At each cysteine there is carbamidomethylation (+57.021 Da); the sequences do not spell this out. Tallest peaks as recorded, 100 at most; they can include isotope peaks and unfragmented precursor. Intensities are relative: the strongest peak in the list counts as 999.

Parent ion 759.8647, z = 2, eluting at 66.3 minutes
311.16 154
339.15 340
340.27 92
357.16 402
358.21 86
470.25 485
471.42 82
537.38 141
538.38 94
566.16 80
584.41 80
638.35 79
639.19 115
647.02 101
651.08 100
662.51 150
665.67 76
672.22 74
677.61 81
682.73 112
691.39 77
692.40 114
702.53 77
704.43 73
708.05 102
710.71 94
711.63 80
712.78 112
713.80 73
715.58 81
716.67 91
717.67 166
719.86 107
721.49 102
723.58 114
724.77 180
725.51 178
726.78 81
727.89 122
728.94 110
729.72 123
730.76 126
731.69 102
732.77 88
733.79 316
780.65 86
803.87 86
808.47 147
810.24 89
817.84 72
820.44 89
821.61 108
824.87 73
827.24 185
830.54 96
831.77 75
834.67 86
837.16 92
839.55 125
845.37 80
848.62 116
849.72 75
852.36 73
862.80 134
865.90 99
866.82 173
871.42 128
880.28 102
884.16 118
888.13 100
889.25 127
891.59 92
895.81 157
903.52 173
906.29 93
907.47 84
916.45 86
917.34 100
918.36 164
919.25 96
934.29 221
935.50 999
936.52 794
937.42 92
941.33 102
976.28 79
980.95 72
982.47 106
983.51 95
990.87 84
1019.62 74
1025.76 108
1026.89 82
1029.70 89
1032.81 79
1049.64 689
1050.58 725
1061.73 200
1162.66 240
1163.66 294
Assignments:
339.15,b3-H2O
357.16,b3
358.21,b3 13C
470.25,b4
471.42,b4 13C
537.38,y4
584.41,b5
638.35,y10(2+)
723.58,y5
935.50,y7
982.47,b8
1049.64,y8
1162.66,y9
Best match: (+27.99)-QSIINPDWNFEK
Est. probability: 90%
Alternatives: none in contention
Mods: formylation on the N-terminus | Chemical formula: C69H99N17O22 | Monoisotopic mass: 1517.7151 Da | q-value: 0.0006 | Neutral mass: 1517.715 Da

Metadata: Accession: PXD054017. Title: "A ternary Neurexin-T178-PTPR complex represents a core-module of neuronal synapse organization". Organisms in this study: Mus musculus and Rattus norvegicus. The protease used was trypsin. Expect fragment mass errors of up to 0.5 m/z.